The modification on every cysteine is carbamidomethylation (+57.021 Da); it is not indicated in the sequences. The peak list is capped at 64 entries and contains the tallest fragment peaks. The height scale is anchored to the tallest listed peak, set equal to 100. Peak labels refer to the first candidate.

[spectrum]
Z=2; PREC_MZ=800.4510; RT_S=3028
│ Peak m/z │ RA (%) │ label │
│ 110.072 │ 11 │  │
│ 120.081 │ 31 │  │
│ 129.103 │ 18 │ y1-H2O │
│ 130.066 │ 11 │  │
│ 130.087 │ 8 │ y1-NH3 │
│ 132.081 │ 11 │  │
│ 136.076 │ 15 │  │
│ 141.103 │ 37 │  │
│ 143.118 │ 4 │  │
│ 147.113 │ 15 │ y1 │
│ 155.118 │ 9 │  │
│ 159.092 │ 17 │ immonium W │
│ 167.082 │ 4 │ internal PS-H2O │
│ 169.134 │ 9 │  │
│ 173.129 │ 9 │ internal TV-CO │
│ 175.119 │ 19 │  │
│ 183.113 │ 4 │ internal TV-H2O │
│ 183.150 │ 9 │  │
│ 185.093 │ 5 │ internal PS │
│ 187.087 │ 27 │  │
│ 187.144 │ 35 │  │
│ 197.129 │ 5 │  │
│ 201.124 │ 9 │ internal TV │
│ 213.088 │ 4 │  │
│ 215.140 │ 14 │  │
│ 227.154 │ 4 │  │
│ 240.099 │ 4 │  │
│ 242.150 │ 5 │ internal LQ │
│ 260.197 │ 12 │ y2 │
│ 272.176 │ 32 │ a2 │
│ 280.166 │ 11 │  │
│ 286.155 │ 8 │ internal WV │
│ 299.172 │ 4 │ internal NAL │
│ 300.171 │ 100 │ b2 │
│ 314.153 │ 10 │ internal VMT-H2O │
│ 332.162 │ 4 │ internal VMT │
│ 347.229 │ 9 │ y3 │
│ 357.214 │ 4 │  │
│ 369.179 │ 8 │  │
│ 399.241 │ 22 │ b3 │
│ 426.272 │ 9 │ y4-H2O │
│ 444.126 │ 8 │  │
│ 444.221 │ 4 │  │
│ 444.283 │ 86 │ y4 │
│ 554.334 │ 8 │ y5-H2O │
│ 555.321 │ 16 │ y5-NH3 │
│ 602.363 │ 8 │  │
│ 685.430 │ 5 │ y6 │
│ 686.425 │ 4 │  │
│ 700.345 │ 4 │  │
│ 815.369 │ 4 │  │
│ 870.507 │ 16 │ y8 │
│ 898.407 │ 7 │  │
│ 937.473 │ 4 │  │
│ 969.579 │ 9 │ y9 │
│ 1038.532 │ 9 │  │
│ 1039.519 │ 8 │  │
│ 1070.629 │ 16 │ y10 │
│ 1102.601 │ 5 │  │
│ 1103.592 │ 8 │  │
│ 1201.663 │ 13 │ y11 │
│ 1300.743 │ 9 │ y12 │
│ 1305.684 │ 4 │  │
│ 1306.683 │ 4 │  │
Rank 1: LWVMTVNALQPSIK [secure]
Modifications: none; Calculated mass: 1598.8854 Da; Error: +1.3 ppm; Bond coverage: 10 of 13; Source protein: Integrator complex subunit 2 (INTS2, Q9H0H0); Protein's organism: Homo sapiens; Stretches of unproven order: L1-W2, N7-A8, L9-Q10

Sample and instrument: Organism(s): Homo sapiens. Proteins were subjected to digestion with trypsin. Dissociation method: HCD.